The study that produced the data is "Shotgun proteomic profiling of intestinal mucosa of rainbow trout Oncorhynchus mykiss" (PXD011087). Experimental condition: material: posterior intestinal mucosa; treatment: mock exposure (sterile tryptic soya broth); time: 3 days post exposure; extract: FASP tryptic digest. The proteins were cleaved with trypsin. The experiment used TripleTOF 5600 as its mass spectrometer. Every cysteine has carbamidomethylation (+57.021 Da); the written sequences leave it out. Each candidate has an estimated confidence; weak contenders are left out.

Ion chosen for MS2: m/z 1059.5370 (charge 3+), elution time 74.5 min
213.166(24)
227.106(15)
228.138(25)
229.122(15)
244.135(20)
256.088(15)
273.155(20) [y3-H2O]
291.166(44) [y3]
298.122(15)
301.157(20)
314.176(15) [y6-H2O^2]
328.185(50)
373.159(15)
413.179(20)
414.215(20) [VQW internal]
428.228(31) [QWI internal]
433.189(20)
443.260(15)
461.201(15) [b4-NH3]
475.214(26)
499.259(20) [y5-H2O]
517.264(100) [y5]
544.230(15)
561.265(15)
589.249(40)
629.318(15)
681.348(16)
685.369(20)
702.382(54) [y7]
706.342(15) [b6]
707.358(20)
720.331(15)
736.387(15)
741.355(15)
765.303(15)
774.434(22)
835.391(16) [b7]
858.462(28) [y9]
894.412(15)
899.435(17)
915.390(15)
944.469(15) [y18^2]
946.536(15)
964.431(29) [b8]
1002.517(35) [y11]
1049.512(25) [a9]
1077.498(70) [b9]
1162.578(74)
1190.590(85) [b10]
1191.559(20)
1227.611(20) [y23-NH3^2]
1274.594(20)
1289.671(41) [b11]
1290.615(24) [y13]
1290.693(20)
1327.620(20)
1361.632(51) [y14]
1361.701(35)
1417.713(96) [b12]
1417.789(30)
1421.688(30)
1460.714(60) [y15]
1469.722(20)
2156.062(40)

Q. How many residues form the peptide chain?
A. Residues: 29.

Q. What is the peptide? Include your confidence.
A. KYDAEVEELLVQWIVAQCGSGVGKPESGK
Conf.: confident
Could also be: nothing close

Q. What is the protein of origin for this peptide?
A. Transgelin (GSONMT00078604001, A0A060VVF4), residues 21 to 49; number of other genes with the same peptide: 1.